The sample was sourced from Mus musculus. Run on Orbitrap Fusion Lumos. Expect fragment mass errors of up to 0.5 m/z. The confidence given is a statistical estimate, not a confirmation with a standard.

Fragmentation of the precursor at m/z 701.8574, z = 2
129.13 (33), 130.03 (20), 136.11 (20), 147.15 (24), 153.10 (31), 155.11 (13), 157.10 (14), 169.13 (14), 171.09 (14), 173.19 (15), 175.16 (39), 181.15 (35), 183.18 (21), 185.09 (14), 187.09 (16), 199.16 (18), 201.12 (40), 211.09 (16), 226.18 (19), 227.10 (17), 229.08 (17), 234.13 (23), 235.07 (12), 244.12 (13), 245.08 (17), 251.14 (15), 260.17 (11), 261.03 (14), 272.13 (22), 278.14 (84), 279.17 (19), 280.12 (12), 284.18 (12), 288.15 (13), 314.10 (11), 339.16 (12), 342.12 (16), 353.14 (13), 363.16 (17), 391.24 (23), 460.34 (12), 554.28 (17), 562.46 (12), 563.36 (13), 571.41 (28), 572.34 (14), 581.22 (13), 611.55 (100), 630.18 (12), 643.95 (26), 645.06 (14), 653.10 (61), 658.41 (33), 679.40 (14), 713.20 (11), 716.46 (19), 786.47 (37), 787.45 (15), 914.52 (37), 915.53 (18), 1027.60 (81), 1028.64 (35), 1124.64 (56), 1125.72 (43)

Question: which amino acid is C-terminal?
R, arginine.

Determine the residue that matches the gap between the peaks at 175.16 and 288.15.
Gap: 112.99 | Match: leucine or isoleucine (L/I) | Residue mass: 113.08

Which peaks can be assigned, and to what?
175.16: y1; 288.15: y2; 571.41: y5; 658.41: y6; 786.47: y7; 914.52: y8; 1027.60: y9; 1124.64: y10; 611.55: y11²⁺; 157.10: y1-H2O; 181.15: b2-H3PO4; 261.03: b2-H2O; 278.14: b3-H3PO4; 391.24: b4-H3PO4; 251.14: a2; 653.10: precursor-H3PO4²⁺; 572.34: y5 isotope; 787.45: y7 isotope; 915.53: y8 isotope; 1028.64: y9 isotope; 1125.72: y10 isotope

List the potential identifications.
T[+79.9663]PPLQQSPSVIR
Estimated confidence: 99%
Alternatives: nothing close